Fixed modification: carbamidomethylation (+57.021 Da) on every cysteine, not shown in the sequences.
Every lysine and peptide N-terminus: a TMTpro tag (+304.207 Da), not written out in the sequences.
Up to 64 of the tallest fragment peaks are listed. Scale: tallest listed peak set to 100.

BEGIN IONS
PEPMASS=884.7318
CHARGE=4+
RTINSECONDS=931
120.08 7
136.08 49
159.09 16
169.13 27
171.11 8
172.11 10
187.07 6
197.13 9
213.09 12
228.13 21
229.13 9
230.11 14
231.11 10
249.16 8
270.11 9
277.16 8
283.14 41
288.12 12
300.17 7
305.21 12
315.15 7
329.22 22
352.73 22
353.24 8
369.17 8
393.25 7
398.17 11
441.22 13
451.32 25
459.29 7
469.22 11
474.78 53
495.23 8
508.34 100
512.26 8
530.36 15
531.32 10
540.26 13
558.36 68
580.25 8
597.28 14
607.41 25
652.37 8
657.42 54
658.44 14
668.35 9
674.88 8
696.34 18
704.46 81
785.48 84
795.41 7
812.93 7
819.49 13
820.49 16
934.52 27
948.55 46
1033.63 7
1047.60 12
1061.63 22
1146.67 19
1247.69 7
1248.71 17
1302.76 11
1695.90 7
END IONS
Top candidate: PGVVQYLGETQFAPGQWAGVVLDDPVGK
Estimated confidence: 99%
Close rivals: none
Intensity explained: 76%
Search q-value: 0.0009
Protein's organism: Homo sapiens
Residues the ladder does not order: P1-G2, G8-E9, T10-A18, G19-V20
Assigned peaks: 508.34 -> y2 | 785.48 -> b5 | 704.46 -> y4 | 558.36 -> b3 | 657.42 -> b4 | 136.08 -> Y immonium | 948.55 -> b6 | 283.14 -> internal PGQ | 169.13 -> internal PV-CO | 934.52 -> y6 | 451.32 -> y1 | 607.41 -> y3 | 1061.63 -> b7 | 352.73 -> y4^2 | 228.13 -> internal VQ | 1146.67 -> y8 | 159.09 -> W immonium | 530.36 -> a3 | 230.11 -> internal TQ | 597.28 -> internal PGQWAG | 819.49 -> y5 | 540.26 -> internal PGQWA | 288.12 -> internal GET | 1047.60 -> y7 | 305.21 -> tag ion | 213.09 -> internal DP | 469.22 -> internal PGQW | 1302.76 -> y10 | 197.13 -> internal PV | 270.11 -> internal GET-H2O | 277.16 -> internal YL | 171.11 -> internal LG | 249.16 -> internal YL-CO | 120.08 -> F immonium | 1247.69 -> b9 | 315.15 -> internal QW | 1033.63 -> a7 | 459.29 -> b2 | 187.07 -> internal GE

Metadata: Organism(s): Homo sapiens. Conditions of this sample: run type: fraction series; material: spinal cord tissue; extract: high-pH reversed-phase peptide fraction; fraction: 06. The digesting enzyme was trypsin. Instrument: Orbitrap Astral (fragmentation by HCD).